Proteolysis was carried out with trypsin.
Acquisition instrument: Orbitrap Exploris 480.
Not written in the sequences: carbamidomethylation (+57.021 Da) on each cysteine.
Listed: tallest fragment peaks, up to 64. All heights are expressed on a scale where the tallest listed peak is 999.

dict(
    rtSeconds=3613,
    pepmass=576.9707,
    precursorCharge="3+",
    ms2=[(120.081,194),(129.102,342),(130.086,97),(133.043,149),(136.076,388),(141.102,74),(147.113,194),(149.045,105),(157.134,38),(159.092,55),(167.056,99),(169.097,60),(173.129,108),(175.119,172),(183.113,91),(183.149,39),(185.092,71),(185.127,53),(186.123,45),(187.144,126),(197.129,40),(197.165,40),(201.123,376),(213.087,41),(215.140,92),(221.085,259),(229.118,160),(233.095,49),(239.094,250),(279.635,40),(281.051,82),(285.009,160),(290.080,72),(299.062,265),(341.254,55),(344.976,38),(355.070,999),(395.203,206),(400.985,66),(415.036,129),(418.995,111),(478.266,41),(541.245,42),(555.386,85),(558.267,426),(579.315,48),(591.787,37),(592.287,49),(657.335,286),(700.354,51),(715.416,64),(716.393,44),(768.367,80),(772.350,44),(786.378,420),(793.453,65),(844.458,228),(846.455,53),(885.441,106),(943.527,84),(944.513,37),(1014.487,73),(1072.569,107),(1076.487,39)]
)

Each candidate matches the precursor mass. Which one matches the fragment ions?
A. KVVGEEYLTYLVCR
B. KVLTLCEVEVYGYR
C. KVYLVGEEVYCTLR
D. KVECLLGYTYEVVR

B. Matches among the b and y ions: 1 for A, 14 for B, 1 for C and 1 for D.

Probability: 99%
Peaks accounted for: 175.12 = y1, 395.20 = y3, 558.27 = y4, 279.64 = y4^2+, 657.34 = y5, 786.38 = y6, 885.44 = y7, 1014.49 = y8, 341.25 = b3, 555.39 = b5, 715.42 = b6, 844.46 = b7, 943.53 = b8, 1072.57 = b9, 541.25 = y4-NH3, 768.37 = y6-H2O, 133.04 = imm. C(cam), 136.08 = imm. Y